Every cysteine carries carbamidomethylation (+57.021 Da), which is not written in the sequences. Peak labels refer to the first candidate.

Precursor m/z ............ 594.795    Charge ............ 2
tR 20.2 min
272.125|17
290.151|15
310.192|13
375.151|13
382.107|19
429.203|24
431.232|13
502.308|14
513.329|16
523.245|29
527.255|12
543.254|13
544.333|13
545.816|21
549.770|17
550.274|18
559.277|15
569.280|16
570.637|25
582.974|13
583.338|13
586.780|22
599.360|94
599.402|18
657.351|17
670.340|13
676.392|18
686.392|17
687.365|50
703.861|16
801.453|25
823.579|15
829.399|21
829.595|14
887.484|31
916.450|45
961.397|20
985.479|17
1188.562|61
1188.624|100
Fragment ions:
431.232 y4
687.365 y6
887.484 y8
829.399 b7
670.340 y6-NH3
985.479 y9-NH3
Top candidate: WDSIQQANAR
Probability: 0.90
Mods: none | Chemical formula: C50H77N17O17 | Matched intensity: 15% | Backbone bonds with an ion: 4 of 9 | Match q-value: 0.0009 | Precursor neutral mass: 1187.575 Da | Residues the ladder does not order: W1-D2, S3-I4, N8-R10

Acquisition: Organism: Arabidopsis thaliana. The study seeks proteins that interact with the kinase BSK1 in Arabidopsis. Recorded for this sample: material: seedlings; time: 10 days; extract: anti-GFP immunoprecipitation. The digest was prepared with trypsin. Fragment spectra were generated by CID and measured on timsTOF Pro.